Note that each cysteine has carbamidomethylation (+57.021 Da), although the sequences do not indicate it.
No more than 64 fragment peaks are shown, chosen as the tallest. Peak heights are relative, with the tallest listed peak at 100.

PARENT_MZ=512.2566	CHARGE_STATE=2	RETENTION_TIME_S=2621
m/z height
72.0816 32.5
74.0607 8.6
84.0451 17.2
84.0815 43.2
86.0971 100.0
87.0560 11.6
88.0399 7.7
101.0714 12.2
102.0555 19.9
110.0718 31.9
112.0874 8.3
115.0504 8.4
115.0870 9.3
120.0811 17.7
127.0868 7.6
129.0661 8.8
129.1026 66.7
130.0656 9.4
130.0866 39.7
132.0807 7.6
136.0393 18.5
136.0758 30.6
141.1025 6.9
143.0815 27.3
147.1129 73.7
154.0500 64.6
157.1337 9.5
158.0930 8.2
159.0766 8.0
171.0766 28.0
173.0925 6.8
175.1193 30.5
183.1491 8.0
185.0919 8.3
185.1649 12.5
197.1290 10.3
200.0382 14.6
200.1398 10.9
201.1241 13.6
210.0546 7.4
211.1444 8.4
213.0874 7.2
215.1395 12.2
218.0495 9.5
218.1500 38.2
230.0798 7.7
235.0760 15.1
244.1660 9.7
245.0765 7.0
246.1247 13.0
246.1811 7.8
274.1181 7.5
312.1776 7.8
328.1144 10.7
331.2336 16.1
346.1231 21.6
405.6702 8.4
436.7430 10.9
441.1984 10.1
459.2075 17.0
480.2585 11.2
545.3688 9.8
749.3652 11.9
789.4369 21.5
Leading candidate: SM(+15.99)DETLIAK (prob. 99%)
PTMs: oxidation on M2; Molecular formula: C42H74N10O17S; Calculated monoisotopic mass: 1022.4954 Da; Error: +3.2 ppm; Cleavages seen: 5 of 8; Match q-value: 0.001
Peak annotations:
147.1129,y1
218.1500,y2
331.2336,y3
545.3688,y5
789.4369,y7
235.0760,b2
129.1026,y1-H2O
130.0866,y1-NH3
200.1398,y2-H2O
201.1241,y2-NH3
171.0766,b2-CH4SO
480.2585,p-CH4SO(2+)
328.1144,internal DET-H2O
346.1231,internal DET
459.2075,internal DETL
74.0607,imm T
84.0451,imm E-H2O
84.0815,imm K-NH3
86.0971,imm L/I
88.0399,imm D
102.0555,imm E

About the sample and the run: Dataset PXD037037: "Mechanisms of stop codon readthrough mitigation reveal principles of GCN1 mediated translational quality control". Organisms in this study: Caenorhabditis elegans and Homo sapiens. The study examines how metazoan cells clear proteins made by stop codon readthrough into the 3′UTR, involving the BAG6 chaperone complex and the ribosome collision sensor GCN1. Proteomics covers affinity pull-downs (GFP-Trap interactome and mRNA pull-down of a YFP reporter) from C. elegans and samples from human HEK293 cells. For digestion, trypsin was used. MS instrument: Q Exactive HF | fragmentation: HCD.